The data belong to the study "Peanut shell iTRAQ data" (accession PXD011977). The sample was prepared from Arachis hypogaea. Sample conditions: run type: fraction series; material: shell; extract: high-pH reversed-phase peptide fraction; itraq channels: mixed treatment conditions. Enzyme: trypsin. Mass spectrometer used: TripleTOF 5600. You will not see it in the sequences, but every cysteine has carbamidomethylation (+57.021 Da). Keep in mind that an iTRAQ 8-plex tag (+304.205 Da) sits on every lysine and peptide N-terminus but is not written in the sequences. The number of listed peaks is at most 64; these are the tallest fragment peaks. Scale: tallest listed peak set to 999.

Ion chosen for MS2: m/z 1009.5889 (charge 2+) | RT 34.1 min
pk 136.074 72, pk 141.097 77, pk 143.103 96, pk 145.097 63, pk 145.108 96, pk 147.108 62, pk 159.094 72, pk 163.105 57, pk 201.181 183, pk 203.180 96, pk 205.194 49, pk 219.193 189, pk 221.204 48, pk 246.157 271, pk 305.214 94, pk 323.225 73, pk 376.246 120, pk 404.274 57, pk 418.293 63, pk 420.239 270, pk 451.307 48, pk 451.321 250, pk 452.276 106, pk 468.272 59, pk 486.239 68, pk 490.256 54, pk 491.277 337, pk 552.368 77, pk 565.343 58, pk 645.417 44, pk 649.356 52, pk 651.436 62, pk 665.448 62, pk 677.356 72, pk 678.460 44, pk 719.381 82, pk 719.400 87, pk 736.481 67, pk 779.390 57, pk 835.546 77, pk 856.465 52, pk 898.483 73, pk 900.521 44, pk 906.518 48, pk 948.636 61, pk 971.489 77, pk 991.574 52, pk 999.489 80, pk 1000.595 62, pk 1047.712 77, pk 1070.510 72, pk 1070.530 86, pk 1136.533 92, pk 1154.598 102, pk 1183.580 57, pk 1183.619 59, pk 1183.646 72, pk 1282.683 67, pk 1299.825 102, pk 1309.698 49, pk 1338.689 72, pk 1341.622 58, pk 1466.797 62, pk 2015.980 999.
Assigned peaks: y1 +K = 451.321, y2 +T = 552.368, y3 +L = 665.448, y4 +A = 736.481, y5 +V = 835.546, y6 +I = 948.636, y7 +V = 1047.712, b1 +A = 376.246, b2 +N(deam) = 491.277, b4 +LD = 719.381, b6 +HD = 971.489, b6(2+) = 486.239, b7 +V = 1070.530, b8 +I = 1183.619, b9 +V = 1282.683, b10(2+) +A = 677.356, b11 +L = 1466.797, prec-H2O(2+) = 1000.595
Sequence: AN(deam)LDHDVIVALTK
Confidence: 0.99
Modified residues: deamidation on N2
Cleavages seen: 10 of 12
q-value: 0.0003
Measured neutral mass: 2017.163 Da